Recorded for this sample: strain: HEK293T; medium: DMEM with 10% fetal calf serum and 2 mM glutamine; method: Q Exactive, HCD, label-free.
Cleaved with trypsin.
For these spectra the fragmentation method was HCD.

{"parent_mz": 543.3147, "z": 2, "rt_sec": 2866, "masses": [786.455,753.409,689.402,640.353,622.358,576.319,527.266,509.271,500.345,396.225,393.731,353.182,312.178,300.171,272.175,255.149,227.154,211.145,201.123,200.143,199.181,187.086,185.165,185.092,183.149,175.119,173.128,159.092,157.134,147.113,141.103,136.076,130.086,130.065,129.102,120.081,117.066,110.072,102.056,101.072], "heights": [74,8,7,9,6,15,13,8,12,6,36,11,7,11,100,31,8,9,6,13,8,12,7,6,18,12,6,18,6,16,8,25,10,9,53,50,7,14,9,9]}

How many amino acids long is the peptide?
Peptide length = 9 residues.

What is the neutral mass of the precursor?
Result 1084.615 Da; calc: (m/z − 1.00728) × 2.

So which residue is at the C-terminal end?
K = lysine.

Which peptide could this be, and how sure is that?
WIPIANMIK
Match confidence: very high

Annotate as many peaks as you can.
129.102 y1-H2O, 130.086 y1-NH3, 147.113 y1, 159.092 imm(W), 183.149 internal IP-CO, 211.145 internal IP, 272.175 a2, 300.171 b2, 393.731 y7++, 396.225 internal PIAN, 527.266 internal PIANM, 576.319 y5, 640.353 internal PIANMI, 689.402 y6, 786.455 y7

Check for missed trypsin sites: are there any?
Zero missed sites.

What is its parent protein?
Kelch-like protein 23 (KLHL23, Q8NBE8), residues 396 to 404.

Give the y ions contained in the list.
y1, y5, y6 and y7.

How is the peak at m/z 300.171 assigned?
That peak, m/z 300.171, is b2: the first 2 residues (WI), charge 1+.